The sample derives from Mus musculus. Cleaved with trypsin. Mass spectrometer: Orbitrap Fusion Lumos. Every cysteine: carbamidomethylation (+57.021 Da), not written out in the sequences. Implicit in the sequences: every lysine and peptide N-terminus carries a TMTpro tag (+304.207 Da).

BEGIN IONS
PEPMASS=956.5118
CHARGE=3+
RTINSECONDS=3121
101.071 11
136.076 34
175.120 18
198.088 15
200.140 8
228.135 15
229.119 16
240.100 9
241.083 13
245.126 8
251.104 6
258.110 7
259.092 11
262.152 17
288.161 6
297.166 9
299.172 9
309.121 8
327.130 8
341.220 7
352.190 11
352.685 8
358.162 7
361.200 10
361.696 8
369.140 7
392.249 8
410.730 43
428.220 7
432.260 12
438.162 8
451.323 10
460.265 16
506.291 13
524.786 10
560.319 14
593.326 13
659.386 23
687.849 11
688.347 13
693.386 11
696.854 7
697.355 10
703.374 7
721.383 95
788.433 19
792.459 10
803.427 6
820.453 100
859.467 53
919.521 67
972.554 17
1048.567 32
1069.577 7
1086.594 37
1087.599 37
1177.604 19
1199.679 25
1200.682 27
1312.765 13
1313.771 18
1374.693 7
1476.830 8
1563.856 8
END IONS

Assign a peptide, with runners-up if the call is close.
SNSQVVEEQSYLLNIAEVQAVSR
Confidence in the match: 99%

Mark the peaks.
imm. Q at 101.071 | imm. Y at 136.076 | y1+ at 175.120 | int. QV-CO at 200.140 | int. QV at 228.135 | int. VE at 229.119 | int. EQ-H2O at 240.100 | int. EE-H2O at 241.083 | y2-NH3+ at 245.126 | int. SY at 251.104 | int. EQ at 258.110 | int. EE at 259.092 | y2+ at 262.152 | int. NIA at 299.172 | int. LLN at 341.220 | int. VEE at 358.162 | b1+ at 392.249 | y4+ at 432.260 | b2+ at 506.291 | y5+ at 560.319 | b3+ at 593.326 | y6+ at 659.386 | a4+ at 693.386 | b4-H2O+ at 703.374 | b4+ at 721.383 | y7+ at 788.433 | a5+ at 792.459 | b5-NH3+ at 803.427 | b5+ at 820.453 | y8+ at 859.467 | b6+ at 919.521 | y9+ at 972.554 | b7+ at 1048.567 | y10-NH3+ at 1069.577 | y10+ at 1086.594 | y10+ 13C at 1087.599 | b8+ at 1177.604 | y11+ at 1199.679 | y11+ 13C at 1200.682 | y12+ at 1312.765 | y12+ 13C at 1313.771 | b10-H2O+ at 1374.693

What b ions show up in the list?
b1, b2, b3, b4, b5, b6, b7 and b8.

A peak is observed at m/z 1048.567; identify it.
Peak m/z 1048.567 -> b7+: the first 7 residues (SNSQVVE), charge 1+.

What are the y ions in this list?
y1, y2, y4, y5, y6, y7, y8, y9, y10, y11 and y12.

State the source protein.
E3 ubiquitin-protein ligase TRIM32 (Trim32, Q8CH72), residues 217 to 239.